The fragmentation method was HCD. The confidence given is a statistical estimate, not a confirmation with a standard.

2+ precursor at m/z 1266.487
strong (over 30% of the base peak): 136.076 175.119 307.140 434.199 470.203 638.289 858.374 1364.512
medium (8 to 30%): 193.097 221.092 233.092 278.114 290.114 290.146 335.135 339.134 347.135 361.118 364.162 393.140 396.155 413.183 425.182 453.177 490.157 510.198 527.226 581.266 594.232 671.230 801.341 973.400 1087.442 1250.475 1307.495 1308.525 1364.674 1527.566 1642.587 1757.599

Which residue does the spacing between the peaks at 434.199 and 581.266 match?
Measured gap 147.067 versus residue mass 147.068: a match to phenylalanine (F).

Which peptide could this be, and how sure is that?
YGGGYGGYDDYGGYNDGYGFGSDR
Est. probability: 0.99
Next best: nothing close

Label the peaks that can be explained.
175.119: y(1), 290.146: y(2), 434.199: y(4), 581.266: y(5), 638.289: y(6), 858.374: y(8), 973.400: y(9), 1087.442: y(10), 221.092: b(2), 278.114: b(3), 335.135: b(4), 594.232: b(7)-H2O, 193.097: a(2), 307.140: a(4), 393.140: internal-YND, 425.182: internal-GYGF, 136.076: imm. Y

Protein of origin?
Heterogeneous nuclear ribonucleoprotein H2 (HNRNPH2, P55795), residues 236 to 259.

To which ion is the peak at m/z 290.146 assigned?
The m/z 290.146 peak is y(2), meaning the last 2 residues (DR), charge 1+.

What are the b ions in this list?
b2, b3 and b4.

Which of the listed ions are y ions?
y1, y2, y4, y5, y6, y8, y9 and y10.